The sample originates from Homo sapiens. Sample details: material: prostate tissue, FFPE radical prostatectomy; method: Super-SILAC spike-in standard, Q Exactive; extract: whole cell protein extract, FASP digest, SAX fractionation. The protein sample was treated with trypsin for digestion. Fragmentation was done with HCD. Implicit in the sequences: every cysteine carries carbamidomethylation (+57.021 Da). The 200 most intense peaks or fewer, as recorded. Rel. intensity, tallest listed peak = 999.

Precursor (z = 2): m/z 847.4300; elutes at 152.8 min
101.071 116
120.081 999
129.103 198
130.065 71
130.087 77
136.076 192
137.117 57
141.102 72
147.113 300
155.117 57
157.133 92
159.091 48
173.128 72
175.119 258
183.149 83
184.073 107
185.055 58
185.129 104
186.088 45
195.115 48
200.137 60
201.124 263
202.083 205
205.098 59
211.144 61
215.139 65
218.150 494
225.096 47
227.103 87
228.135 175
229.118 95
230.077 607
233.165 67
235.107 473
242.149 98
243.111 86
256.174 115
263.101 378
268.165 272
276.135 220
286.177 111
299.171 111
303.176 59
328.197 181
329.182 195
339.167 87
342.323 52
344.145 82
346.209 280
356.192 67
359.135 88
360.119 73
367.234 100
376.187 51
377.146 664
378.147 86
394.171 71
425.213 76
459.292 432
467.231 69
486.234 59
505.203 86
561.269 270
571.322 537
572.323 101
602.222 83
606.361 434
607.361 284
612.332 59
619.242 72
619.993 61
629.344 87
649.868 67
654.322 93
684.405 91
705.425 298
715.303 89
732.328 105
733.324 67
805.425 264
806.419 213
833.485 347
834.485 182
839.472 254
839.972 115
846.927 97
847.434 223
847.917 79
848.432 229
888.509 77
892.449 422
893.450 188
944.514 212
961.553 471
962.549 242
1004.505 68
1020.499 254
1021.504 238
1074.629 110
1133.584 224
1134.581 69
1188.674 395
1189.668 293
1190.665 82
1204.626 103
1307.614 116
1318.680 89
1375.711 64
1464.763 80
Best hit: NDFQNLQQVFLQAK picked at isotope +1 [fairly confident]
Chemical formula: C76H117N21O23
Calculated mass: 1691.8631 Da
Share of listed intensity explained: 57%
Measured neutral mass: 1692.845 Da (M+1 peak)
Order not shown by the fragments: N1-D2
Fragment ions: 101.071 imm. Q; 120.081 imm. F; 129.103 y1-H2O; 130.087 y1-NH3; 147.113 y1; 200.137 y2-H2O; 201.124 y2-NH3; 202.083 a2; 218.150 y2; 228.135 int NL; 230.077 b2; 235.107 int DF-CO; 242.149 int LQ; 243.111 int QN; 263.101 int DF; 276.135 int FQ; 328.197 y3-H2O; 329.182 y3-NH3; 346.209 y3; 356.192 int QNL; 359.135 b3-H2O; 360.119 b3-NH3; 377.146 b3; 378.147 b3 isotope; 459.292 y4; 505.203 b4; 602.222 b5-NH3; 606.361 y5; 607.361 y5 isotope; 619.242 b5; 705.425 y6; 715.303 b6-NH3; 732.328 b6; 833.485 y7; 834.485 y7 isotope; 944.514 y8-NH3; 961.553 y8; 962.549 y8 isotope; 1074.629 y9; 1188.674 y10; 1189.668 y10 isotope; 1190.665 y10 2nd isotope